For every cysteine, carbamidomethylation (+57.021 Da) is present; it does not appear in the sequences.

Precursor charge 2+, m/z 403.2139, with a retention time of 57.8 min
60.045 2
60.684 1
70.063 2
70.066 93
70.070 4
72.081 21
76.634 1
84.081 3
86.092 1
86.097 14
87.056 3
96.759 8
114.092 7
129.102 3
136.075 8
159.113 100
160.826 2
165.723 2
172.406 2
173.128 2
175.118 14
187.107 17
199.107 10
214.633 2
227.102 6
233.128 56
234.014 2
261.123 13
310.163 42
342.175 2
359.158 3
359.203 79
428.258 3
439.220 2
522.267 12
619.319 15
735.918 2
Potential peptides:
1. SVPYPSR | high
Elemental formula: C36H56N10O11
Monoisotopic mass: 804.4130 Da
Explained intensity: 85%
Bond coverage: 4 of 6
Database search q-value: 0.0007
Source protein: 3-hydroxyacyl-CoA dehydrogenase type-2 (TRIADDRAFT_22420, B3RSU4)
Residues: 220-226
Observed mass: 804.413 Da
Order taken from the database: S1-V2, P5-S6
Annotation:
60.045 2 a1
60.684 1 ?
70.063 2 ?
70.066 93 immonium P
70.070 4 ?
72.081 21 immonium V
76.634 1 ?
84.081 3 ?
86.092 1 ?
86.097 14 ?
87.056 3 ?
96.759 8 ?
114.092 7 ?
129.102 3 ?
136.075 8 immonium Y
159.113 100 a2
160.826 2 ?
165.723 2 ?
172.406 2 ?
173.128 2 ?
175.118 14 y1
187.107 17 b2
199.107 10 ?
214.633 2 ?
227.102 6 ?
233.128 56 int(PY-CO)
234.014 2 ?
261.123 13 int(PY)
310.163 42 y5^2+
342.175 2 y3-NH3
359.158 3 ?
359.203 79 y3
428.258 3 ?
439.220 2 ?
522.267 12 y4
619.319 15 y5
735.918 2 ?

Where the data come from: The sample derives from Trichoplax sp. H2. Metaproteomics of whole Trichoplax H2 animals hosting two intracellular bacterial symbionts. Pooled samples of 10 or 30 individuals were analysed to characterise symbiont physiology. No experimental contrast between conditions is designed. Conditions of this sample: material: whole animals. Peptides were generated by digestion with trypsin. Instrument and fragmentation method: Q Exactive, HCD.